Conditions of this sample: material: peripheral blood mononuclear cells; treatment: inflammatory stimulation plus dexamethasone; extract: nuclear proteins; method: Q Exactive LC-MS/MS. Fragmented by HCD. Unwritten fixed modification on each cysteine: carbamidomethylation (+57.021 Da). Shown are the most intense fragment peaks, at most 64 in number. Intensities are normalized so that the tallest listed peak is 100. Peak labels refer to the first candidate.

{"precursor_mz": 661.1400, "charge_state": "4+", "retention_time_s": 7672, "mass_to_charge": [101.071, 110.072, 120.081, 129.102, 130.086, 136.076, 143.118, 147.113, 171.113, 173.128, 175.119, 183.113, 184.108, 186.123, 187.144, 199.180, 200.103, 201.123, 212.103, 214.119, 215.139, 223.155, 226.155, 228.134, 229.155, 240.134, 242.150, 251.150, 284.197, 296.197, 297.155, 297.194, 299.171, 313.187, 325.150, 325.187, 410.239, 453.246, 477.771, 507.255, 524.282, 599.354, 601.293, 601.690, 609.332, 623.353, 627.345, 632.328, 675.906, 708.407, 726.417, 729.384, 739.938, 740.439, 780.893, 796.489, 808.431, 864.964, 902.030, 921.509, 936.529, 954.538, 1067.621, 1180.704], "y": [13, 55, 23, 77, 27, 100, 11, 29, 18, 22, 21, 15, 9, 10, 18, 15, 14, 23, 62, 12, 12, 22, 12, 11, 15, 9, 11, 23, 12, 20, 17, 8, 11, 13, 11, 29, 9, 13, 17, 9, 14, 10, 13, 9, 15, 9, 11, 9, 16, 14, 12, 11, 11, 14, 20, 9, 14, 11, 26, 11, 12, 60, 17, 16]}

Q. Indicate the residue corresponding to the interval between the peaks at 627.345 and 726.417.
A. For a gap of 99.072, the match is valine (V), with residue mass 99.068.

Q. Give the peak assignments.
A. immonium Q = 101.071, immonium H = 110.072, y1-H2O = 129.102, y1-NH3 = 130.086, y1 = 147.113, a2 = 173.128, b2-H2O = 183.113, b2 = 201.123, int. GGV = 214.119, int. AVL = 284.197, b3-H2O = 296.197, int. QAV = 299.171, int. IAQ = 313.187, int. LPN = 325.187, int. PNIQ = 453.246, y8^2 = 477.771, int. PNIQA = 524.282, a7 = 599.354, y5 = 601.293, y16^3 = 601.690, b7-H2O = 609.332, int. PNIQAV = 623.353, b7 = 627.345, y12^2 = 675.906, b8-H2O = 708.407, b8 = 726.417, y6 = 729.384, y13^2 = 739.938, y13^2+i = 740.439, y14^2 = 796.489, y16^2 = 902.030, y8-H2O = 936.529, y8 = 954.538, y9 = 1067.621, y10 = 1180.704

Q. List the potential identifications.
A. VTIAQGGVLPNIQAVLLPKKTESHK
Confidence: 0.99

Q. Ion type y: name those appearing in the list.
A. y1, y5, y6, y8, y9, y10, y12, y13, y14 and y16.